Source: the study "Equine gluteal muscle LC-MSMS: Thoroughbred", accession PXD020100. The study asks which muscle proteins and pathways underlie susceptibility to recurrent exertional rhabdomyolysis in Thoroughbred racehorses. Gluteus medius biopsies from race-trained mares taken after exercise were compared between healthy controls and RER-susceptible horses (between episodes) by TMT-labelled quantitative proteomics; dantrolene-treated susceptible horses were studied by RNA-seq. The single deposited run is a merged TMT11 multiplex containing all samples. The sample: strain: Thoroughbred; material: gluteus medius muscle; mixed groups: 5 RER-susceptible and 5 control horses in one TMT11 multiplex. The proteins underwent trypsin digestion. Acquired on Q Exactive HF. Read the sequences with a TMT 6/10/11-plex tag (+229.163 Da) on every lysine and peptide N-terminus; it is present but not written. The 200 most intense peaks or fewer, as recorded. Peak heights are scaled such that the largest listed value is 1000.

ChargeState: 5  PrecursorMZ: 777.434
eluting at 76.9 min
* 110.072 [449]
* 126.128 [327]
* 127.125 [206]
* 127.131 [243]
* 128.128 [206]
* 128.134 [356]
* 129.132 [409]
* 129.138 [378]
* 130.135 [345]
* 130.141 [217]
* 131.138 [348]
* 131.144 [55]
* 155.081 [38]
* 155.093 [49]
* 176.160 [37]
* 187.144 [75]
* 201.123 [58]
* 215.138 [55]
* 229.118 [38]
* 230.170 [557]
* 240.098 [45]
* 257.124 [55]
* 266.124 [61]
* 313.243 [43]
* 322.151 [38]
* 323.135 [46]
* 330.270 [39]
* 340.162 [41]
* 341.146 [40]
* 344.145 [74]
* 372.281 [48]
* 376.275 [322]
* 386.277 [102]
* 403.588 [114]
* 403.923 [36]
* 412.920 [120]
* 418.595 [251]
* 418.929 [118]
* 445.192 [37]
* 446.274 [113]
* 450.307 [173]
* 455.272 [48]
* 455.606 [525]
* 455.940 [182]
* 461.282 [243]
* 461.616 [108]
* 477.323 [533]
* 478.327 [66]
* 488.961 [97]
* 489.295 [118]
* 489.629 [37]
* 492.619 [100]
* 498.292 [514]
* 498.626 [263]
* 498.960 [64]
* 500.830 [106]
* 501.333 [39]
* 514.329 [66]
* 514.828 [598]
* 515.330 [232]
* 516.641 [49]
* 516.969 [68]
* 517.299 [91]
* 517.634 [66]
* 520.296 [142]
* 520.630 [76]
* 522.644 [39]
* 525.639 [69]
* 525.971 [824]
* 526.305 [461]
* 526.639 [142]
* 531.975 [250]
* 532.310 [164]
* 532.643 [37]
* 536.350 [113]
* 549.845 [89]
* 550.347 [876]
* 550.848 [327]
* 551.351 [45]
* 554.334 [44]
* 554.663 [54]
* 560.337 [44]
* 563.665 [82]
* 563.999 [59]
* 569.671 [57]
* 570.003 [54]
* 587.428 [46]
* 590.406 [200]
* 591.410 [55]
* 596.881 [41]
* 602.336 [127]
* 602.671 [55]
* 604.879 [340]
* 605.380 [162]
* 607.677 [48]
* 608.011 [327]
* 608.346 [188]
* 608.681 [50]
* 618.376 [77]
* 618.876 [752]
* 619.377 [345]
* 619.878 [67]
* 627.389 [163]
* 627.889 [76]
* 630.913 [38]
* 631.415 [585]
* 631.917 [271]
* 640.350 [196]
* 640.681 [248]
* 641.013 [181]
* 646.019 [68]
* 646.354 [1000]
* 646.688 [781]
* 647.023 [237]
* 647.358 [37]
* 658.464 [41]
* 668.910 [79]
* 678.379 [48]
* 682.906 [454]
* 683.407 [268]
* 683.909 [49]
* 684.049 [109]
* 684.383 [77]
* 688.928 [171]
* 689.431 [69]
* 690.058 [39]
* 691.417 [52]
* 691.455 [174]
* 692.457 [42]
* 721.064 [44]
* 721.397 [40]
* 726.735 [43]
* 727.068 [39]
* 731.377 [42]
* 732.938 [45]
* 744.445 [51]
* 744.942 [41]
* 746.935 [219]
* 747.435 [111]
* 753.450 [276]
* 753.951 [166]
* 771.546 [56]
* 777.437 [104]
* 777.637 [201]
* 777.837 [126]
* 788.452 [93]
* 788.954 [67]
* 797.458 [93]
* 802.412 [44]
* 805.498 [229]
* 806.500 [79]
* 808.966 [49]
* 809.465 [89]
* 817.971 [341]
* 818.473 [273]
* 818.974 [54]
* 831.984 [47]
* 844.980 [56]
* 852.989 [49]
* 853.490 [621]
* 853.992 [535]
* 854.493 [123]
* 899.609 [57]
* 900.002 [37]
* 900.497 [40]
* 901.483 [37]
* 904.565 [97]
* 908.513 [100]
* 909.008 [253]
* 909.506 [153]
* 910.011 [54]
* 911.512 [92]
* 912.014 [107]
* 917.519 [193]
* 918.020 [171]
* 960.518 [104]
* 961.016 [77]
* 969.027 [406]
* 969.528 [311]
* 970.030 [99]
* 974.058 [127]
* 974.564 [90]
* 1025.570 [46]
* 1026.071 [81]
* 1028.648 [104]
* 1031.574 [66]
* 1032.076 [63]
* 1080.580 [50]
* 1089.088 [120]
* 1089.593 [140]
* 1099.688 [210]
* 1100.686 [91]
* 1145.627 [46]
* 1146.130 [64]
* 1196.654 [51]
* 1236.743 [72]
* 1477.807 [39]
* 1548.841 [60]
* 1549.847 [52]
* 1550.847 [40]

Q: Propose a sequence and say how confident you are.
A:
1. KALQEAHQQTLDDLQAEEDKVNTLTK [secure]

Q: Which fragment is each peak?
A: 110.072: imm(H); 126.128: tag reporter; 127.125: tag reporter; 127.131: tag reporter; 128.128: tag reporter; 128.134: tag reporter; 129.132: tag reporter; 129.138: tag reporter; 130.135: tag reporter; 130.141: tag reporter; 131.138: tag reporter; 131.144: tag reporter; 187.144: internal-TL-CO; 201.123: internal-LD-CO; 215.138: internal-TL; 229.118: internal-LD; 230.170: intact tag; 257.124: internal-QQ; 266.124: internal-HQ; 344.145: internal-LDD; 376.275: y_1+; 386.277: b_3++; 412.920: b_7+++; 445.192: internal-TLDD; 450.307: b_4++; 455.606: b_8+++; 455.940: b_8+++ isotope; 477.323: y_2+; 478.327: y_2+ isotope; 498.292: b_9+++; 498.626: b_9+++ isotope; 498.960: b_9+++ 2nd isotope; 514.828: b_5++; 515.330: b_5++ isotope; 531.975: b_10+++; 532.310: b_10+++ isotope; 532.643: b_10+++ 2nd isotope; 550.347: b_6++; 550.848: b_6++ isotope; 551.351: b_6++ 2nd isotope; 569.671: b_11+++; 570.003: b_11+++ isotope; 587.428: b_1+; 590.406: y_3+; 591.410: y_3+ isotope; 602.336: internal-EDK; 608.011: b_12+++; 608.346: b_12+++ isotope; 608.681: b_12+++ 2nd isotope; 618.876: b_7++; 619.377: b_7++ isotope; 619.878: b_7++ 2nd isotope; 631.415: y_7++; 631.917: y_7++ isotope; 646.354: b_13+++; 646.688: b_13+++ isotope; 647.023: b_13+++ 2nd isotope; 647.358: b_13+++ 3rd isotope; 658.464: b_2+; 682.906: b_8++; 683.407: b_8++ isotope; 683.909: b_8++ 2nd isotope; 684.049: b_14+++; 684.383: b_14+++ isotope; 688.928: y_8++; 689.431: y_8++ isotope; 691.455: y_4+; 692.457: y_4+ isotope; 726.735: b_15+++; 727.068: b_15+++ isotope; 731.377: internal-EEDK; 744.445: y_9-H2O++; 744.942: y_9-H2O++ isotope; 746.935: b_9++; 747.435: b_9++ isotope; 753.450: y_9++; 753.951: y_9++ isotope; 771.546: b_3+; 777.437: prec^5; 777.637: prec^5 isotope; 777.837: prec^5 2nd isotope; 788.452: b_10-H2O++; 788.954: b_10-H2O++ isotope; 797.458: b_10++; 805.498: y_5+; 806.500: y_5+ isotope; 808.966: y_10-H2O++; 809.465: y_10-NH3++; 817.971: y_10++; 818.473: y_10++ isotope; 818.974: y_10++ 2nd isotope; 853.490: y_11++; 853.992: y_11++ isotope; 854.493: y_11++ 2nd isotope; 899.609: b_4+; 904.565: y_6+; 908.513: y_12-H2O++; 909.008: y_12-NH3++; 909.506: y_12-NH3++ isotope; 910.011: y_12-NH3++ 2nd isotope; 911.512: b_12++; 912.014: b_12++ isotope; 917.519: y_12++; 918.020: y_12++ isotope; 960.518: b_13-NH3++; 961.016: b_13-NH3++ isotope; 969.027: b_13++; 969.528: b_13++ isotope; 970.030: b_13++ 2nd isotope; 974.058: y_13++; 974.564: y_13++ isotope; 1025.570: b_14++; 1026.071: b_14++ isotope; 1028.648: b_5+; 1031.574: y_14++; 1032.076: y_14++ isotope; 1089.088: y_15++; 1089.593: y_15++ isotope; 1099.688: b_6+; 1100.686: b_6+ isotope; 1145.627: y_16++; 1146.130: y_16++ isotope; 1236.743: b_7+

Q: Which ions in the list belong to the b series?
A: b1, b2, b3, b4, b5, b6, b7, b8, b9, b10, b11, b12, b13, b14 and b15.

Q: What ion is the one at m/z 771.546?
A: The m/z 771.546 peak is b_3+, meaning the first 3 residues (KAL), charge 1+.

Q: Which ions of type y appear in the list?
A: y1, y2, y3, y4, y5, y6, y7, y8, y9, y10, y11, y12, y13, y14, y15 and y16.

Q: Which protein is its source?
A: Myosin-2 (MYH2, Q8MJV1), residues 999 to 1024; number of other genes with the same peptide: 1.